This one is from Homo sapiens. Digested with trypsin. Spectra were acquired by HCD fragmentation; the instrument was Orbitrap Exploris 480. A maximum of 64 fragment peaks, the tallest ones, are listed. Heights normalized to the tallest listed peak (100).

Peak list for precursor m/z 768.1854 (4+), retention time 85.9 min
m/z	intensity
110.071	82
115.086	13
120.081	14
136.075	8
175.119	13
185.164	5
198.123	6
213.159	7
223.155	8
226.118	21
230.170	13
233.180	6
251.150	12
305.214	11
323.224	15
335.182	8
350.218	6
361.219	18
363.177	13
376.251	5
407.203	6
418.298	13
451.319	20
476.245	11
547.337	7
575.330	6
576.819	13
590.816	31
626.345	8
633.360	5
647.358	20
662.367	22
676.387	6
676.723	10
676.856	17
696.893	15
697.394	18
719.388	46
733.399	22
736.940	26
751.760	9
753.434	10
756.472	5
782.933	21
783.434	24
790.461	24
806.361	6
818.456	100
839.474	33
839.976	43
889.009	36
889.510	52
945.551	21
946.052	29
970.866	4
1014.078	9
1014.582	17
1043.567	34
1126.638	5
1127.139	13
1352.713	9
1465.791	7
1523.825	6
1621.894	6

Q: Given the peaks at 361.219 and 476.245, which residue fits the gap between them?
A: Delta = 115.026; match: aspartate (D) (residue mass 115.027).

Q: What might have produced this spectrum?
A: [TMTpro]-IEDGVPQHLVLVLGGK[TMTpro]SQDDVSR
Probability correct: 99%

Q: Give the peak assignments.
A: 175.119 -> y(1), 361.219 -> y(3), 476.245 -> y(4), 806.361 -> y(7), 1352.713 -> y(10), 676.856 -> y(10)^2, 1465.791 -> y(11), 733.399 -> y(11)^2, 782.933 -> y(12)^2, 839.474 -> y(13)^2, 889.009 -> y(14)^2, 945.551 -> y(15)^2, 1014.078 -> y(16)^2, 676.387 -> y(16)^3, 1126.638 -> y(18)^2, 418.298 -> b(1), 547.337 -> b(2), 662.367 -> b(3), 719.388 -> b(4), 818.456 -> b(5), 1043.567 -> b(7), 590.816 -> b(8)^2, 647.358 -> b(9)^2, 696.893 -> b(10)^2, 753.434 -> b(11)^2, 790.461 -> a(5), 185.164 -> int. LV-CO, 198.123 -> int. PQ-CO, 213.159 -> int. LV, 223.155 -> int. HL-CO, 226.118 -> int. PQ, 251.150 -> int. HL, 350.218 -> int. HLV, 363.177 -> int. PQH, 575.330 -> int. PQHLV, 110.071 -> immonium H, 305.214 -> whole tag, 676.723 -> y(16)^3 isotope, 697.394 -> b(10)^2 isotope, 783.434 -> y(12)^2 isotope, 839.976 -> y(13)^2 isotope, 889.510 -> y(14)^2 isotope, 946.052 -> y(15)^2 isotope, 1014.582 -> y(16)^2 isotope, 1127.139 -> y(18)^2 isotope

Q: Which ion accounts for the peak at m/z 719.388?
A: It is b(4) at m/z 719.388: the first 4 residues (IEDG), charge 1+.

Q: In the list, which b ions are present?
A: b1, b2, b3, b4, b5, b7, b8, b9, b10 and b11.